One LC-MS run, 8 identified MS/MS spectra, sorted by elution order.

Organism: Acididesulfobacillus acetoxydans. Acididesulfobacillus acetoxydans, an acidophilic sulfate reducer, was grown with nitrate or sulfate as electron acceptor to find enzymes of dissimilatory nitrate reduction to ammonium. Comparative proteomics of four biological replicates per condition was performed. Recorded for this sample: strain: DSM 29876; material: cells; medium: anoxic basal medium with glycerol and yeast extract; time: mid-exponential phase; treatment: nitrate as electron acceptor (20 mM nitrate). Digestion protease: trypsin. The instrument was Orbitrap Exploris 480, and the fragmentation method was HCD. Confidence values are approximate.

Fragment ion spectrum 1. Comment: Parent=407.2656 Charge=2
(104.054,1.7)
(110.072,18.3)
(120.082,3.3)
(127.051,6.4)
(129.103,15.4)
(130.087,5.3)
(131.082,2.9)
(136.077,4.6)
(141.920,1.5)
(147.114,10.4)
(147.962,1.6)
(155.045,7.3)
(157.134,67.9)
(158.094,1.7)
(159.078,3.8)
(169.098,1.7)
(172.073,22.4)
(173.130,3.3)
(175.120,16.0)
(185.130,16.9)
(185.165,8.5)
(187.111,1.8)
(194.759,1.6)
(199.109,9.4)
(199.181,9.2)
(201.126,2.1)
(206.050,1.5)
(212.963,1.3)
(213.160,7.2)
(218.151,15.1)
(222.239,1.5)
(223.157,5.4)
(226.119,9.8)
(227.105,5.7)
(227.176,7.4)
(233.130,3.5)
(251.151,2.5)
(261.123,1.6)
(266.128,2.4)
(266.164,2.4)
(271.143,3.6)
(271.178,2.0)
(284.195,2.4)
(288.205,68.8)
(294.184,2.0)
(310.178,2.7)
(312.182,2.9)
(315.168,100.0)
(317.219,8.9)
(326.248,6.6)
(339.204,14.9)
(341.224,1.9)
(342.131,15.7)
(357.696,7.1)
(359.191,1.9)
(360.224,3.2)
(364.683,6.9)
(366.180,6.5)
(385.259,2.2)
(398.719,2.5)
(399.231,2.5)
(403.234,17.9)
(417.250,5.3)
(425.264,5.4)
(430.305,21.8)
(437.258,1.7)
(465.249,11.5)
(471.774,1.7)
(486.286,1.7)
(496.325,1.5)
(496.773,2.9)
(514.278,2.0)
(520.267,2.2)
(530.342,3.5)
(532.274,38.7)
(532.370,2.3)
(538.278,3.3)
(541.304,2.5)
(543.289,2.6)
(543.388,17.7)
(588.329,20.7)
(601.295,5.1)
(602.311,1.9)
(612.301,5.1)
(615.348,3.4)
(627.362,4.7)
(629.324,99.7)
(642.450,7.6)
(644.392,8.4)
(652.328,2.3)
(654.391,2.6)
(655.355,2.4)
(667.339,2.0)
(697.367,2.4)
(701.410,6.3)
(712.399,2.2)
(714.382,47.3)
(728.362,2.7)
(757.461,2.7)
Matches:
  GNVILVAK, 90%
Mass error: +5.7 ppm
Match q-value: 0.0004
Measured neutral mass: 812.517 Da
Explained peaks: y_1-H2O = 129.103, y_1-NH3 = 130.087, y_1 = 147.114, b_2-NH3 = 155.045, b_2 = 172.073, y_2-NH3 = 201.126, y_2 = 218.151, b_3 = 271.143, y_3 = 317.219, y_4 = 430.305, y_5 = 543.388, y_6 = 642.450
Probable second peptide in the scan: HIDVLNNRLK, charge 3, m/z 407.91; its peaks: b_2 = 251.151, b_3 = 366.180, b_4 = 465.249, y_4 = 530.342, y_5 = 644.392

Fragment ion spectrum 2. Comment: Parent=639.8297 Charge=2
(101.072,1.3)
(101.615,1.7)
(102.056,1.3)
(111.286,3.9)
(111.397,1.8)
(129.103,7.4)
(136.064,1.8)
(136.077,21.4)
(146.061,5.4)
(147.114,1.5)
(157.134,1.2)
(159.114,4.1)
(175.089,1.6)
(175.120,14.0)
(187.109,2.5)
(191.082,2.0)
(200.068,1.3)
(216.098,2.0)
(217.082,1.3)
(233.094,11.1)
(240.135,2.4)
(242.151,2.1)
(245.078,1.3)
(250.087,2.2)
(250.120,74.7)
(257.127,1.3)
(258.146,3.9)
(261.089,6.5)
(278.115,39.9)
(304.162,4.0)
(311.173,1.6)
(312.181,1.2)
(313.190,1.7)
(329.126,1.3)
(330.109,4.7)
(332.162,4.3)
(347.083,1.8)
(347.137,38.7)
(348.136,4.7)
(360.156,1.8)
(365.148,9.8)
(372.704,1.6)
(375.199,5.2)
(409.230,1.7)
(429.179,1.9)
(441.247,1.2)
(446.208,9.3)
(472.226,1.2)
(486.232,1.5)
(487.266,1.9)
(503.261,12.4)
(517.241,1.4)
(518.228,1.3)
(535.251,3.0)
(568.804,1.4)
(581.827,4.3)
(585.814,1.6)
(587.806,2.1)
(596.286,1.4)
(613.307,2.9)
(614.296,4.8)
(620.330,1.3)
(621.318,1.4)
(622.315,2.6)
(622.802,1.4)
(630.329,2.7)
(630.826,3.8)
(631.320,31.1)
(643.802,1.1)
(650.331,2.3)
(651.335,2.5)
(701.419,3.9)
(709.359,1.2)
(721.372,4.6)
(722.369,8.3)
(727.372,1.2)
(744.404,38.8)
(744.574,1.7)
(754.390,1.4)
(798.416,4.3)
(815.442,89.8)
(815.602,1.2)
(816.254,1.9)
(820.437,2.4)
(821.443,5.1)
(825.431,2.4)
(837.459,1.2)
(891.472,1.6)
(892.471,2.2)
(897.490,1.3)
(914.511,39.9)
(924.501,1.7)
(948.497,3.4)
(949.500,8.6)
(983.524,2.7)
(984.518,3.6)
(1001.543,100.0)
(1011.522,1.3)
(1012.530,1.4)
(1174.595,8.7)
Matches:
  NYSVALQQAER, 99%
Mass error: +6.6 ppm
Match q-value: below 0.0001
Measured neutral mass: 1277.645 Da
Explained peaks: imm. Q = 101.072, imm. E = 102.056, imm. Y = 136.077, int. SV-CO = 159.114, y_1 = 175.120, int. SV = 187.109, int. SVA-H2O = 240.135, int. LQ = 242.151, a_2 = 250.120, int. QQ = 257.127, int. SVA = 258.146, b_2-NH3 = 261.089, b_2 = 278.115, y_2 = 304.162, int. ALQ = 313.190, b_3-H2O = 347.137, b_3 = 365.148, y_6^2 = 372.704, y_3 = 375.199, int. ALQQ = 441.247, b_4-H2O = 446.208, y_4-NH3 = 486.232, y_4 = 503.261, b_5-H2O = 517.241, b_5-NH3 = 518.228, b_5 = 535.251, y_5-H2O = 613.307, y_5-NH3 = 614.296, b_6-H2O = 630.329, p-H2O^2 = 630.826, y_5 = 631.320, y_6-NH3 = 727.372, y_6 = 744.404, y_7-NH3 = 798.416, y_7 = 815.442, y_8-NH3 = 897.490, y_8 = 914.511, y_9-H2O = 983.524, y_9-NH3 = 984.518, y_9 = 1001.543
Probable second peptide in the scan: GASLGAVAYSPQR, charge 2, m/z 638.84; its peaks: b_3 = 216.098, y_4 = 487.266, y_5 = 650.331, y_7 = 820.437, y_8 = 891.472, y_9 = 948.497

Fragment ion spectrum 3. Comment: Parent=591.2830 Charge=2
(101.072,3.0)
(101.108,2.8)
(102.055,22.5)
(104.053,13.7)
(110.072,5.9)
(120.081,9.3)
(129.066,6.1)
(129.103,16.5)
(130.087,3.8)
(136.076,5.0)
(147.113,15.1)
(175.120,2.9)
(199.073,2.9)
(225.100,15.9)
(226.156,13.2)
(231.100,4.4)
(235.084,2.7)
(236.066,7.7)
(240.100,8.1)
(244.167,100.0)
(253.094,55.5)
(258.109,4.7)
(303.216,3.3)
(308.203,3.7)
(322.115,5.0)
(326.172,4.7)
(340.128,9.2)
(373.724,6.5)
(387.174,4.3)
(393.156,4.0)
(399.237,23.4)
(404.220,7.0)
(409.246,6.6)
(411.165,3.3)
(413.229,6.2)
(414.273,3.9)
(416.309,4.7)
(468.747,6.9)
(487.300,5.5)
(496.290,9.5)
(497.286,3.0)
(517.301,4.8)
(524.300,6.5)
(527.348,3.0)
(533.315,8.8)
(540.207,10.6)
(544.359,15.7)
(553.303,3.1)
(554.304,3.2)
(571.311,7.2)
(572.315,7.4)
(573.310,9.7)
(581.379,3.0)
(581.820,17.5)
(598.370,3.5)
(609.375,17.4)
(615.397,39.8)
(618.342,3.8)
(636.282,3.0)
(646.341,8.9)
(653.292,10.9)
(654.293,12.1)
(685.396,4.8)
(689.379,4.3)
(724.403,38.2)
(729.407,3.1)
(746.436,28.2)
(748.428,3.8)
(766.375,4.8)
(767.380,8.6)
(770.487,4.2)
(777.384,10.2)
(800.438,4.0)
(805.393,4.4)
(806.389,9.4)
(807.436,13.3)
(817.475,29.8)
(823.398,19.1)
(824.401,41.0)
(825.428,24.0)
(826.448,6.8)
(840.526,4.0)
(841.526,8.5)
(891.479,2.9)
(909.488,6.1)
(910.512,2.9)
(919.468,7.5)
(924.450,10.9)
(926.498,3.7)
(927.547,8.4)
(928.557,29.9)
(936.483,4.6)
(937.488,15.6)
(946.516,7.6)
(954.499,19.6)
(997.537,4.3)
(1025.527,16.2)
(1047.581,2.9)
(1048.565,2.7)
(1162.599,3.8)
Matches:
  EQFMELQEK, 90%
Mass error: +6.8 ppm
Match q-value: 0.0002
Measured neutral mass: 1180.551 Da
Explained peaks: imm. Q = 101.072, imm. K = 101.108, a_1 = 102.055, imm. M = 104.053, imm. F = 120.081, y_1-H2O = 129.103, y_1-NH3 = 130.087, y_1 = 147.113, b_2-H2O = 240.100, b_2 = 258.109, b_3-H2O = 387.174, y_3 = 404.220, y_4 = 517.301, y_5 = 646.341, y_6 = 777.384, y_7 = 924.450
Probable second peptide in the scan: RIEPLDTEAMAQIRK, charge 3, m/z 590.99; its peaks: y_2 = 303.216, b_3 = 399.237, b_4 = 496.290, y_4 = 544.359, b_5 = 609.375, y_5 = 615.397, b_6 = 724.403, y_6 = 746.436, y_7 = 817.475, y_8 = 946.516, b_8 = 954.499, b_9 = 1025.527, y_10 = 1162.599

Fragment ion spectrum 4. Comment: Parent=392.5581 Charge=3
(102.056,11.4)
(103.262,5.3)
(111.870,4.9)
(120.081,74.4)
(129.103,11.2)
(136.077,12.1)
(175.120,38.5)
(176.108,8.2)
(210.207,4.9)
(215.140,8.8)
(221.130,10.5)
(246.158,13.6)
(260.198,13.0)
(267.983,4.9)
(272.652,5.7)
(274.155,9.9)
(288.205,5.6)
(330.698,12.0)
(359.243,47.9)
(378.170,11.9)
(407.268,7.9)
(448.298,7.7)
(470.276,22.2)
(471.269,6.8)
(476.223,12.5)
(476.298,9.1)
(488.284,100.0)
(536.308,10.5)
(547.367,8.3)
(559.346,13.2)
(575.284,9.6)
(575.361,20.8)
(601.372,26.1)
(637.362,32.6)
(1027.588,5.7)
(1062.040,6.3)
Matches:
  GFRDVLEIAR, 99%
Mass error: +5.6 ppm
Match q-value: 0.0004
Measured neutral mass: 1174.652 Da
Explained peaks: imm. E = 102.056, imm. F = 120.081, y_1 = 175.120, y_2 = 246.158, y_3 = 359.243, y_4-H2O = 470.276, b_4 = 476.223, y_4 = 488.284, y_5 = 601.372

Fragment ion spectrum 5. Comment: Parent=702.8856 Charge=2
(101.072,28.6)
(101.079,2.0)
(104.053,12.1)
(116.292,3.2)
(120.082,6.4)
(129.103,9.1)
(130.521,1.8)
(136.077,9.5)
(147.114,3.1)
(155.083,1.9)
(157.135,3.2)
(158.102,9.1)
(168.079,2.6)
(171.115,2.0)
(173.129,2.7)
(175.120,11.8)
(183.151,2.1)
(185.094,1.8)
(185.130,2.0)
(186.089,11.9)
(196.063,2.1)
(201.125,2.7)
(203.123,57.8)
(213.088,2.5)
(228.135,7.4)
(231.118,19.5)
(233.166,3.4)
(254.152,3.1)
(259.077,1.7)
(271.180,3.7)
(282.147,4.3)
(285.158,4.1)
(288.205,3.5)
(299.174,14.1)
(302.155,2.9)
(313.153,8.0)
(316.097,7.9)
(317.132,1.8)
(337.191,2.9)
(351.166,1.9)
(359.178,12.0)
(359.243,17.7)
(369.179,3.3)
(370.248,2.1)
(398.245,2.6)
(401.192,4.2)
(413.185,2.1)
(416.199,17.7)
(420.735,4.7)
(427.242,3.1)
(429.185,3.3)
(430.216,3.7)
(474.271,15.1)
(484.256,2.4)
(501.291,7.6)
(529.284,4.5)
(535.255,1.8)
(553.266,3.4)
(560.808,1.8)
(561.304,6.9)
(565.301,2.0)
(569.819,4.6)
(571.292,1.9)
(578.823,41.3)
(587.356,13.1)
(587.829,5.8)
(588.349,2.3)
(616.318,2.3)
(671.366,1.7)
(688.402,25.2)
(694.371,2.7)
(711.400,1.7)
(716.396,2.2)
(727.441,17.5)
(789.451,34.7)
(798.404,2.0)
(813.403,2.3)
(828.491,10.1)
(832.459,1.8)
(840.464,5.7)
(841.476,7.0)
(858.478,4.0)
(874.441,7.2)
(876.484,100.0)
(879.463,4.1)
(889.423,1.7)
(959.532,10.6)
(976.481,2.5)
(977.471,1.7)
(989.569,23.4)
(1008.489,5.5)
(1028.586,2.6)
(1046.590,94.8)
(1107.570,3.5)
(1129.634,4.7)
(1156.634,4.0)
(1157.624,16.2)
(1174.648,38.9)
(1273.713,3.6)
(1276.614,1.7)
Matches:
  MVQGLSTTIDAIR, 99%
Mass error: +8.8 ppm
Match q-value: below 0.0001
Measured neutral mass: 1403.757 Da
Explained peaks: imm. Q = 101.072, imm. M = 104.053, int. AI-CO = 157.135, int. GL = 171.115, int. LS-CO = 173.129, y_1 = 175.120, int. AI = 185.130, int. QG = 186.089, int. LS = 201.125, a_2 = 203.123, int. VQ = 228.135, b_2 = 231.118, y_2-NH3 = 271.180, int. VQG = 285.158, y_2 = 288.205, int. QGL = 299.174, b_3 = 359.178, y_3 = 359.243, int. VQGL = 398.245, b_4 = 416.199, y_4 = 474.271, a_5 = 501.291, b_5 = 529.284, y_11-H2O^2 = 578.823, y_5 = 587.356, y_11^2 = 587.829, b_6 = 616.318, y_6 = 688.402, p-NH3^2 = 694.371, y_7 = 789.451, y_8-H2O = 858.478, y_8 = 876.484, y_9 = 989.569, y_10-H2O = 1028.586, y_10 = 1046.590, y_11-H2O = 1156.634, y_11-NH3 = 1157.624, y_11 = 1174.648, y_12 = 1273.713

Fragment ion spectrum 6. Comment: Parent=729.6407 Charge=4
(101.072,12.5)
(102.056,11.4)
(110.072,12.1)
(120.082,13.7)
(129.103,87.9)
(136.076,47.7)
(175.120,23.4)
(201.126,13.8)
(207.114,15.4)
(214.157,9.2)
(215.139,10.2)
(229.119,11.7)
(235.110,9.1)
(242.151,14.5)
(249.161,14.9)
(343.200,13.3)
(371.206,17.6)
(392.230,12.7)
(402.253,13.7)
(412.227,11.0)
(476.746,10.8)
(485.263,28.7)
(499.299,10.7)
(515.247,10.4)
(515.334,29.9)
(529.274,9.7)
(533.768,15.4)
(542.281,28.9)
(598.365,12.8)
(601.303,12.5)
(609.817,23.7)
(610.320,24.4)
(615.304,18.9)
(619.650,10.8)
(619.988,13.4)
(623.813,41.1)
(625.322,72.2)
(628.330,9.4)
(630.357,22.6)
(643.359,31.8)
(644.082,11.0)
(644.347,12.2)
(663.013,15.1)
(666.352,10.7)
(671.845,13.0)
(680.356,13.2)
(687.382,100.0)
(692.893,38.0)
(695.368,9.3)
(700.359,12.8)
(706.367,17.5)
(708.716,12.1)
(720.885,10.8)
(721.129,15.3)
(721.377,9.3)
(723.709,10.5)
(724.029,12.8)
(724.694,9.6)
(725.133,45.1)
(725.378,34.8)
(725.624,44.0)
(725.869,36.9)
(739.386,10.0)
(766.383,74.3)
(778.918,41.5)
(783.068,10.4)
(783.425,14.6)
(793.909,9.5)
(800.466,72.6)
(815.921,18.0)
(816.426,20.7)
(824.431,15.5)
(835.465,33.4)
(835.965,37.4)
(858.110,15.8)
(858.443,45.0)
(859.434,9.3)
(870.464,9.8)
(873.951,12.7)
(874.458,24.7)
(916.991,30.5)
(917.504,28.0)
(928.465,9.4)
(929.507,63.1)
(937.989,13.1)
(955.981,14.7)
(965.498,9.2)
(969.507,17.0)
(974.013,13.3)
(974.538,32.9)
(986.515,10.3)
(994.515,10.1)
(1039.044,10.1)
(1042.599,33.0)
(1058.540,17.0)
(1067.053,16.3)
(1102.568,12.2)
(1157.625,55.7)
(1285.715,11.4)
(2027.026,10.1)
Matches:
  RVDKVNAGENYIGDVKDIELGDLVQR, 99%
Mass error: +6.5 ppm
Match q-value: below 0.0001
Measured neutral mass: 2914.534 Da
Explained peaks: imm. Q = 101.072, imm. E = 102.056, imm. Y = 136.076, y_1 = 175.120, int. DI-CO = 201.126, int. DI = 229.119, int. VDK = 343.200, b_3 = 371.206, b_7^2 = 392.230, y_3 = 402.253, b_8-NH3^2 = 412.227, b_9-NH3^2 = 476.746, b_9^2 = 485.263, b_4 = 499.299, y_4 = 515.334, b_10-NH3^2 = 533.768, b_10^2 = 542.281, b_5 = 598.365, b_11-NH3^2 = 615.304, b_11^2 = 623.813, b_17^3 = 625.322, y_5 = 630.357, y_11^2 = 643.359, b_18^3 = 663.013, b_12-NH3^2 = 671.845, b_12^2 = 680.356, y_6 = 687.382, y_12^2 = 692.893, b_13-NH3^2 = 700.359, p-H2O^4 = 725.133, p-NH3^4 = 725.378, p-NH3^4 iso1 = 725.624, p-NH3^4 iso2 = 725.869, b_14^2 = 766.383, y_14^2 = 778.918, y_7-NH3 = 783.425, y_7 = 800.466, b_15^2 = 815.921, b_15^2 iso1 = 816.426, y_15^2 = 835.465, y_15^2 iso1 = 835.965, y_16^2 = 916.991, b_17-H2O^2 = 928.465, y_8 = 929.507, y_17-NH3^2 = 965.498, b_9 = 969.507, y_17^2 = 974.013, y_9 = 1042.599, b_19^2 = 1058.540, y_19^2 = 1067.053, y_20^2 = 1102.568, y_10 = 1157.625, y_11 = 1285.715

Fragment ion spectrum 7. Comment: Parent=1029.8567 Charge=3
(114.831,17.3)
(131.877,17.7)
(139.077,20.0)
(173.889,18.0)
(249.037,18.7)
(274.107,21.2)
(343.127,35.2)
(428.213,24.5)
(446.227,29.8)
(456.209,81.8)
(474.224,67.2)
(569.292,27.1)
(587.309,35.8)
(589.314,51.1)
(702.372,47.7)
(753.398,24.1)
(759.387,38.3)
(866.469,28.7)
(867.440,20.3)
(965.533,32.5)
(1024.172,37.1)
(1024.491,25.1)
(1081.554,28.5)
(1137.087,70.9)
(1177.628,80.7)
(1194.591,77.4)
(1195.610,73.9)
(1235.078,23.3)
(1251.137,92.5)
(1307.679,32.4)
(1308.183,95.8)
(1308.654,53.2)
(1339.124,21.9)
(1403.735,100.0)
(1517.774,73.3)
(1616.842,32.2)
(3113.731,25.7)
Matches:
  TGDSLILDGNSGEVIVNPEPDVLGTYREK, 90%
Mass error: +2.4 ppm
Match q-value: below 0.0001
Measured neutral mass: 3086.548 Da
Explained peaks: b_3 = 274.107, b_4-H2O = 343.127, a_5 = 446.227, b_5-H2O = 456.209, b_5 = 474.224, b_6-H2O = 569.292, b_6 = 587.309, y_10^2 = 589.314, y_12^2 = 702.372, y_6 = 753.398, y_13^2 = 759.387, y_7 = 866.469, y_8 = 965.533, p-NH3^3 = 1024.172, y_21^2 = 1137.087, y_10 = 1177.628, y_22^2 = 1194.591, y_23^2 = 1251.137, y_24^2 = 1307.679, y_24^2 iso1 = 1308.183, y_12 = 1403.735, y_13 = 1517.774, y_14 = 1616.842

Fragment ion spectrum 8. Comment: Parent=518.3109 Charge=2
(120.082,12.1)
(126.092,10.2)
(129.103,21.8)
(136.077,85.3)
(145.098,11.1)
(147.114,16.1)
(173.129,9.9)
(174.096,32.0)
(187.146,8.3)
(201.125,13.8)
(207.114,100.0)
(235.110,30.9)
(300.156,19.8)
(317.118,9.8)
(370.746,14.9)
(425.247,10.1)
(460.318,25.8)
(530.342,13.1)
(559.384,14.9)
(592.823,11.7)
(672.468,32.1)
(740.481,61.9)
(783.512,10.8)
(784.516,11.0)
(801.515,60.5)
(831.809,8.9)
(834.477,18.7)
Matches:
  AYELVSLLK, 99%
Mass error: +5.8 ppm
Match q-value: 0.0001
Measured neutral mass: 1034.607 Da
Explained peaks: y_1-H2O = 129.103, imm. Y = 136.077, y_1 = 147.114, int. SL-CO = 173.129, int. SL = 201.125, a_2 = 207.114, b_2 = 235.110, y_4 = 460.318, y_5 = 559.384, y_6 = 672.468, y_7-H2O = 783.512, y_7-H2O iso1 = 784.516, y_7 = 801.515